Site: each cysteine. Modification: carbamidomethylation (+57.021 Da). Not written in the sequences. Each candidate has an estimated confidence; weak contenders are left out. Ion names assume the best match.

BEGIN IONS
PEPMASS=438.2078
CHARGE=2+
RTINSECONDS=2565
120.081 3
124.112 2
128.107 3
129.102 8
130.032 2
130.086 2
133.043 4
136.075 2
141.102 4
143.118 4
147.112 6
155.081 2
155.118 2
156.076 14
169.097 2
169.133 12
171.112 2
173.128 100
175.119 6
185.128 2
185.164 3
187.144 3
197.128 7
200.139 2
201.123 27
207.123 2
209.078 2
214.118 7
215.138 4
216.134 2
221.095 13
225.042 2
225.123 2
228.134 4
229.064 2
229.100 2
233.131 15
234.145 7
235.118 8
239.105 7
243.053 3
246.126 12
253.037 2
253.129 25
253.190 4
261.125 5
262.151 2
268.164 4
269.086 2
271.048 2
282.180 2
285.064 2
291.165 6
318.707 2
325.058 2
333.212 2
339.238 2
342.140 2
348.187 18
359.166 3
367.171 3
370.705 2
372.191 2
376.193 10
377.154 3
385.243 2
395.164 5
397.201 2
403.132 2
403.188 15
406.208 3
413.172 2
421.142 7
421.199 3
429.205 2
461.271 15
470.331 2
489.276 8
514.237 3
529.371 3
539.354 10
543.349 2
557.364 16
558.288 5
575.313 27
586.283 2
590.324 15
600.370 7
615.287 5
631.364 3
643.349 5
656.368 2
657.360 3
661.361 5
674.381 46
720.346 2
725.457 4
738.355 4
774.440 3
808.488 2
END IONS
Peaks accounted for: 120.081 is immonium F; 156.076 is y1; 197.128 is b2-64; 233.131 is a2; 235.118 is y2-18; 253.129 is y2; 261.125 is b2; 367.171 is y3; 406.208 is prec-64^2+; 429.205 is prec-18^2+; 514.237 is y4; 615.287 is y5
Assignment: M(+15.99)LTFNPH (moderate, 75%)
Measured neutral mass: 874.401 Da

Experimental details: The origin of the sample is Homo sapiens. Sample details: strain: hTERT ipn02.3 2lambda Schwann cell line; material: cultured Schwann cells; genotype: NF2 knockout; clone: NF2 knockout clone 3; medium: DMEM with 10% fetal bovine serum; extract: multiplexed kinase inhibitor bead (MIB) enrichment. Proteolytic enzyme: trypsin. Acquisition details: instrument Q Exactive HF, fragmentation HCD.